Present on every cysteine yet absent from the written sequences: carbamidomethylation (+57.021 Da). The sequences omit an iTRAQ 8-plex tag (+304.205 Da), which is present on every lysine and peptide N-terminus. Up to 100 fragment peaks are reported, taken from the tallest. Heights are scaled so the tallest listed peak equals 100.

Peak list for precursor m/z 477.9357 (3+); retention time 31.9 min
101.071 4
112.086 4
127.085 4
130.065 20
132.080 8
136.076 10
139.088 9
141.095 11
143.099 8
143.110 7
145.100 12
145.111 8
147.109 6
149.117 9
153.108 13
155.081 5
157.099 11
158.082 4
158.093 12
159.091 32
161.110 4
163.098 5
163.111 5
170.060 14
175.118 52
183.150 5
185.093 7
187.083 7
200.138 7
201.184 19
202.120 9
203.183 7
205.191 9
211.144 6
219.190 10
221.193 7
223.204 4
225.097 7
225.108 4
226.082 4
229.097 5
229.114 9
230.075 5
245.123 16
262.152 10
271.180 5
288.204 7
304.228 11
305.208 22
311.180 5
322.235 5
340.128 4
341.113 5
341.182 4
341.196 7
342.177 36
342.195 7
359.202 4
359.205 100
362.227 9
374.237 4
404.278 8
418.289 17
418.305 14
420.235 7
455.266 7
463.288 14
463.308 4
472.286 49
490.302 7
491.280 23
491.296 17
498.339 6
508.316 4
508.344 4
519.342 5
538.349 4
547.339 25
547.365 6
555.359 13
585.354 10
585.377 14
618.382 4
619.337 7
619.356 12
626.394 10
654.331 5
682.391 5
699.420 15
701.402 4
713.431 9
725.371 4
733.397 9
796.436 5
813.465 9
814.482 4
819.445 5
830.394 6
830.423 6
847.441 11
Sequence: WQNNLLPSR (confidence 99%)
Precursor error: -5.9 ppm
Backbone bonds with an ion: 8 of 8
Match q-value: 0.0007
Protein's organism: Felis catus
Measured neutral mass: 1430.785 Da
Ion assignments: 175.118 y1 | 262.152 y2 | 359.205 y3 | 472.286 y4 | 585.377 y5 | 699.420 y6 | 813.465 y7 | 491.296 b1 | 619.356 b2 | 733.397 b3 | 847.441 b4 | 158.093 y1-NH3 | 245.123 y2-NH3 | 341.196 y3-H2O | 342.177 y3-NH3 | 455.266 y4-NH3 | 682.391 y6-NH3 | 796.436 y7-NH3 | 830.423 b4-NH3 | 463.308 a1 | 819.445 a4 | 157.099 PS-CO internal | 183.150 LP-CO internal | 185.093 PS internal | 211.144 LP internal | 101.071 imm Q | 112.086 imm R-NH3 | 159.091 imm W

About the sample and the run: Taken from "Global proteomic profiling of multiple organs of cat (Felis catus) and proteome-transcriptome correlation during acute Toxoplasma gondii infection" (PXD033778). Sample source (organism): Felis catus. Sample conditions: time: 7 days post-infection. The digest was prepared with trypsin. The peptides were measured on TripleTOF 5600.